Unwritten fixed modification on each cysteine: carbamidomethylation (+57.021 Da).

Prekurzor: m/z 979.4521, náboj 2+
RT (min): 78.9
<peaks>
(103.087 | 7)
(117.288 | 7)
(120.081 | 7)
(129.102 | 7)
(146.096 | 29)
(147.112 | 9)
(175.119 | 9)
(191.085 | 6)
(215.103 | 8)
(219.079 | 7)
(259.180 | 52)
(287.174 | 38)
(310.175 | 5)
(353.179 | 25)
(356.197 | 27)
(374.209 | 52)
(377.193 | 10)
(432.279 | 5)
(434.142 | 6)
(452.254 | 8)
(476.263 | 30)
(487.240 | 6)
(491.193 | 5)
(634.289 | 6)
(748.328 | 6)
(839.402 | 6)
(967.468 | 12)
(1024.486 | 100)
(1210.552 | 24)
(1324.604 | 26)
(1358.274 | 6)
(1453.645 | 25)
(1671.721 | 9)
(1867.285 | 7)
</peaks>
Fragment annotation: [(120.08, "immonium F"), (175.12, "y1"), (191.09, "internal-SM-CO"), (215.10, "internal-DV"), (219.08, "internal-SM"), (259.18, "a2"), (287.17, "b2"), (356.20, "b3-H2O"), (374.21, "b3"), (377.19, "y3"), (476.26, "y4"), (487.24, "b4-H2O"), (634.29, "b5"), (748.33, "b6"), (839.40, "y7"), (967.47, "y9"), (1024.49, "y10"), (1210.55, "y11"), (1324.60, "y12"), (1453.65, "y13"), (1671.72, "y15")]
Call: [Delta:H(2)C(2)]-LFSMENWGGATFDVAMR
Chance of being right: 85%
Mods: an acetaldehyde adduct on the N-terminus; Monoisotopic mass: 1956.8862 Da; Error: +1.7 ppm; Bonds covered: 11 of 16; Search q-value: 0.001; Protein: Pyruvate carboxylase, mitochondrial (PC, P11498); Taxon: Homo sapiens; Neutral mass: 1956.890 Da

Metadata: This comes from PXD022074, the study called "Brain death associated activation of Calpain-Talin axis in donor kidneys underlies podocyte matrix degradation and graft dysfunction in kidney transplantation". This one is from Homo sapiens. Recorded for this sample: run type: fraction series; material: kidney cortex biopsy, pooled; fraction: gel slice 06. The proteins were cleaved with trypsin. Mass spectrometer: Q Exactive HF.